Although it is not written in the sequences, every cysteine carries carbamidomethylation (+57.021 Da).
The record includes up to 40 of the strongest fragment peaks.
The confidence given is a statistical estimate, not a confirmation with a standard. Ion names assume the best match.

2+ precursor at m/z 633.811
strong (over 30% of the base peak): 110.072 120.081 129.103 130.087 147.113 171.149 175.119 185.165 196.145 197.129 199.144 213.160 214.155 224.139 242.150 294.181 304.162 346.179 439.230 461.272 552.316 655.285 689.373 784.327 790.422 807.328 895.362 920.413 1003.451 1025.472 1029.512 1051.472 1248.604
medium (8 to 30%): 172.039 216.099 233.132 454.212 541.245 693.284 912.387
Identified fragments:
214.155 a2
895.362 y7-NH3
242.150 b2
147.113 y1
1025.472 y8
784.327 y6
129.103 y1-H2O
224.139 b2-H2O
120.081 Imm-F
294.181 y2
655.285 y5
130.087 y1-NH3
541.245 y4
454.212 y3
912.387 y7
Shortlist: {"QLLQENSCFK": "low, 60%", "QILQENSCFK": "low, 40%"}
The sequence fits with Ile and with Leu.
Measured neutral mass: 1265.607 Da

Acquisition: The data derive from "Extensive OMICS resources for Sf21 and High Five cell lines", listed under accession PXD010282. The study covers Spodoptera frugiperda and Trichoplusia ni. Proteins were cut into peptides with trypsin. Processing: isotope clusters collapsed and converted to charge 1; other peaks left as measured.